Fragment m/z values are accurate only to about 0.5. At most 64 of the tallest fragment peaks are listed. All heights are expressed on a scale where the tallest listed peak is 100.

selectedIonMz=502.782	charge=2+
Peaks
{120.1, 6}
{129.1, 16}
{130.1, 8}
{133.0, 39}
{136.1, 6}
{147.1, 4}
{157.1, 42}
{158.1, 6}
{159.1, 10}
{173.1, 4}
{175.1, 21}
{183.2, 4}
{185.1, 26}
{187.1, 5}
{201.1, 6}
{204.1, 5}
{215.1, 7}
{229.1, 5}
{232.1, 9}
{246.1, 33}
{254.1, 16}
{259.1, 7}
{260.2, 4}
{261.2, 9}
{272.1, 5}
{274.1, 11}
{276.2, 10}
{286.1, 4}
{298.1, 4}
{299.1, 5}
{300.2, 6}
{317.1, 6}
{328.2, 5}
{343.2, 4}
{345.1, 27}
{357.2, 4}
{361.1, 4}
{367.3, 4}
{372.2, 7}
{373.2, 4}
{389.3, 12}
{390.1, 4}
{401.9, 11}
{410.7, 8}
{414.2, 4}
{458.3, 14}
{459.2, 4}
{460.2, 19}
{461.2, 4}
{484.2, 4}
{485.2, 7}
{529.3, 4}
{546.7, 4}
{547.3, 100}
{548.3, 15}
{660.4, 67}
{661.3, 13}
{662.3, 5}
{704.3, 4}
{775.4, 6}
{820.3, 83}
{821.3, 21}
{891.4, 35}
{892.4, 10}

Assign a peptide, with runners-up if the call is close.
LAC[Carbamidomethyl]LSALTR
Certainty: very strong, 99%
Runners-up: nothing close

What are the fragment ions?
y1+: 175.1
y2+: 276.2
y3+: 389.3
y4+: 460.2
y5+: 547.3
y5++: 274.1
y6+: 660.4
y7+: 820.3
y7++: 410.7
y8+: 891.4
b2+: 185.1
b3+: 345.1
b4+: 458.3
y2-NH3+: 259.1
y3-NH3+: 372.2
y5-H2O+: 529.3
y7-H2O++: 401.9
a2+: 157.1
a3+: 317.1
y3+ 13C: 390.1
b4+ 13C: 459.2
y4+ 13C: 461.2
y5+ 13C: 548.3
y6+ 13C: 661.3
y7+ 13C: 821.3
y8+ 13C: 892.4